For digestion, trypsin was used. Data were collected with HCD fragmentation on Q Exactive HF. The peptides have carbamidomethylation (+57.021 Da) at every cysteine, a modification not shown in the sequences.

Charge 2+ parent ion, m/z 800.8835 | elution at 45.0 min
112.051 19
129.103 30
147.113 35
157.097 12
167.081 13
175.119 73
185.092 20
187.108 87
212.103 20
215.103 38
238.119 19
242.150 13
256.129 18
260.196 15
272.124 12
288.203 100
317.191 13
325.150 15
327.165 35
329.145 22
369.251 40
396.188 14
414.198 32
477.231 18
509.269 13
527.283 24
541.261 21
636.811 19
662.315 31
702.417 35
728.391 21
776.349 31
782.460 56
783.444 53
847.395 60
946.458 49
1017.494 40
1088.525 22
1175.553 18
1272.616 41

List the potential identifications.
DVNPSAAVANGQNSEK - firm

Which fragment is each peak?
147.113: y1, 477.231: y4, 662.315: y6, 776.349: y7, 847.395: y8, 946.458: y9, 1017.494: y10, 1088.525: y11, 1175.553: y12, 1272.616: y13, 636.811: y13++, 215.103: b2, 329.145: b3, 129.103: y1-H2O, 187.108: a2, 157.097: internal PS-CO, 167.081: internal PS-H2O, 185.092: internal PS, 212.103: internal NP, 238.119: internal PSA-H2O, 242.150: internal AAV, 256.129: internal PSA, 327.165: internal PSAA

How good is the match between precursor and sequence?
Referenced to the computed m/z of 800.8817, the error is +2.2 ppm.

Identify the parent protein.
rRNA biogenesis protein RRP5 (let-716, Q18038, Caenorhabditis elegans), residues 584 to 599.